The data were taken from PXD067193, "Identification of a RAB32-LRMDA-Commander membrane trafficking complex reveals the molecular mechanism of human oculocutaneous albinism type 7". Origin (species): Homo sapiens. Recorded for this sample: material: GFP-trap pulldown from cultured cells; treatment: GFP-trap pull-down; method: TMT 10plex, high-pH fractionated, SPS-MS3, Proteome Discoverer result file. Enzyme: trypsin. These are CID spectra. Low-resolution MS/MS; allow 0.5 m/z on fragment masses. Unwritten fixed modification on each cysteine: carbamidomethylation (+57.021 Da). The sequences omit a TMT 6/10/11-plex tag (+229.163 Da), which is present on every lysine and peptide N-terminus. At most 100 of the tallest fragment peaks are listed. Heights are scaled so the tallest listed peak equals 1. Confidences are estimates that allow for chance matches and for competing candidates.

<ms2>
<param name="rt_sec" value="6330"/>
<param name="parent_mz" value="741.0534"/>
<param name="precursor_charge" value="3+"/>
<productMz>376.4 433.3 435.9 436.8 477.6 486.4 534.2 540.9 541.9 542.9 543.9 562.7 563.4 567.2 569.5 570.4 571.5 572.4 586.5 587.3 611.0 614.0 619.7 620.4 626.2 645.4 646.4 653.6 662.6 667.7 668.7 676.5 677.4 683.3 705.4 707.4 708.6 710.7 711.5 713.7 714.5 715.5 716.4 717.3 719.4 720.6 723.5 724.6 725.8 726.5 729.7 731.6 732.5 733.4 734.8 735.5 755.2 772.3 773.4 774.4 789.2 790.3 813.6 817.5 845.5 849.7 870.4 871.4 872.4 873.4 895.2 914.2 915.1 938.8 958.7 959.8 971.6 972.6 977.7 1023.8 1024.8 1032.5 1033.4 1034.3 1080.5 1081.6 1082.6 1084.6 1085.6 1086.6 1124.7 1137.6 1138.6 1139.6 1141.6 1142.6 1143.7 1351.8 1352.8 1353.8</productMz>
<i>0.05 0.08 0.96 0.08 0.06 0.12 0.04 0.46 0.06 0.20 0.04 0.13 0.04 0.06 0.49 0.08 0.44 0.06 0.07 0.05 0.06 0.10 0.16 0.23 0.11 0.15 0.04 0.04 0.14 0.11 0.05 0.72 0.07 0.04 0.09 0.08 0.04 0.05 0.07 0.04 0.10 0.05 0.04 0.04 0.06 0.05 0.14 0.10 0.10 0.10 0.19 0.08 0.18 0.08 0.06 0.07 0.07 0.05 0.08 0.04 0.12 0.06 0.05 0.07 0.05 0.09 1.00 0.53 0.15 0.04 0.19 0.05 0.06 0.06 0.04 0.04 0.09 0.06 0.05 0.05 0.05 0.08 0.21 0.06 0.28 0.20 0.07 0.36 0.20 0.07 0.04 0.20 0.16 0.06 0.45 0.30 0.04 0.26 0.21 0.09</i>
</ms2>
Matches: {"TSLNPNDLGPLPPGWEER": "firm, 99%"}
Modifications: only the fixed ones | Molecular formula: C96[13C]4H154N25[15N]O31 | Theoretical neutral mass: 2220.1378 Da | Precursor error: +0.3 ppm | Matched intensity: 62% | Bond coverage: 8 of 17 | Taxon: Homo sapiens | Order taken from the database: T1-N4, P5-N6, P10-L11, P13-W15, E16-R18
Identified fragments: 433.3 (y3), 773.4 (y6), 870.4 (y7), 435.9 (y7^2), 1080.5 (y9), 540.9 (y9^2), 1137.6 (y10), 569.5 (y10^2), 626.2 (y11^2), 683.3 (y12^2), 789.2 (y14^2), 645.4 (b4), 971.6 (b7), 486.4 (b7^2), 1084.6 (b8), 542.9 (b8^2), 1141.6 (b9), 571.5 (b9^2), 1351.8 (b11), 895.2 (b15^2), 714.5 (a5), 676.5 (b11^2 or y5), 646.4 (b4 iso1), 774.4 (y6 iso1), 871.4 (y7 iso1), 972.6 (b7 iso1), 1081.6 (y9 iso1), 1085.6 (b8 iso1), 1138.6 (y10 iso1), 1142.6 (b9 iso1), 1352.8 (b11 iso1)